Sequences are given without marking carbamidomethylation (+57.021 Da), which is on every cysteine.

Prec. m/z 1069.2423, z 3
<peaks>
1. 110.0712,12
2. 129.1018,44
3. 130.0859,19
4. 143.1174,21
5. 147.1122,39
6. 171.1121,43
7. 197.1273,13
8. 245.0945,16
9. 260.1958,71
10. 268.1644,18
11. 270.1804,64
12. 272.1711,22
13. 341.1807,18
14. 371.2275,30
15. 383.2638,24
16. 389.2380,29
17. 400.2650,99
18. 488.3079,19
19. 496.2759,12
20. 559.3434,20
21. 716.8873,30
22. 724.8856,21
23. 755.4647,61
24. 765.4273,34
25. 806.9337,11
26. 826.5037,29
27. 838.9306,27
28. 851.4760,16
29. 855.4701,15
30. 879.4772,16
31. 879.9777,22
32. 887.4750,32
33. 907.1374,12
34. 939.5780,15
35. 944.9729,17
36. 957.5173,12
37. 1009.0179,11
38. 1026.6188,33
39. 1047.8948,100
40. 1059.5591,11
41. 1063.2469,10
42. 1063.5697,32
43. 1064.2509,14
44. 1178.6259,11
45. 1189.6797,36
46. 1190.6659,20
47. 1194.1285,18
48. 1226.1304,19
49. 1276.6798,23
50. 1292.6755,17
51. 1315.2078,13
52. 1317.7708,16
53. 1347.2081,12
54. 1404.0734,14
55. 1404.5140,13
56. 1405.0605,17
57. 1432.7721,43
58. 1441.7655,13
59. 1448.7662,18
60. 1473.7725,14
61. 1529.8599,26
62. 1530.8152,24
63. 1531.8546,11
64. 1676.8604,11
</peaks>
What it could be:
  AVVLM[+15.9949]SHLGRPDGVPMPDKYSLAPVAVELK | likely
  AVVLMSHLGRPDGVPM[+15.9949]PDKYSLAPVAVELK | unlikely
Taxon: Homo sapiens | Precursor neutral mass: 3204.705 Da
Peak identities (top candidate):
- immonium H, 110.0712
- y1-H2O, 129.1018
- y1-NH3, 130.0859
- a2, 143.1174
- y1, 147.1122
- b2, 171.1121
- int. VP, 197.1273
- y2, 260.1958
- int. APV, 268.1644
- b3, 270.1804
- int. PDK, 341.1807
- y3-H2O, 371.2275
- b4, 383.2638
- y3, 389.2380
- y4, 488.3079
- int. PVAVE, 496.2759
- y5, 559.3434
- b14^2, 724.8856
- y7, 755.4647
- y14^2, 765.4273
- y8, 826.5037
- b16^2, 838.9306
- y16^2, 879.4772
- y16^2 13C, 879.9777
- y9, 939.5780
- b18^2, 944.9729
- y18^2, 957.5173
- b19^2, 1009.0179
- y10, 1026.6188
- precursor-H2O^3, 1063.2469
- y20^2, 1063.5697
- y11, 1189.6797
- b23^2, 1226.1304
- b12, 1292.6755
- y12, 1317.7708
- b14, 1448.7662
- b28^2, 1473.7725
- y14, 1529.8599
- b16, 1676.8604

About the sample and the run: The sample analysed here came from Homo sapiens. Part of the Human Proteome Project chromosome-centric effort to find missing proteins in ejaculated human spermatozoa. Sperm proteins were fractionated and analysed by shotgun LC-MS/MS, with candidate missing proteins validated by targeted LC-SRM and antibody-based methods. Experimental condition: material: ejaculated spermatozoa. The enzyme used for digestion was trypsin. The fragments were produced by HCD.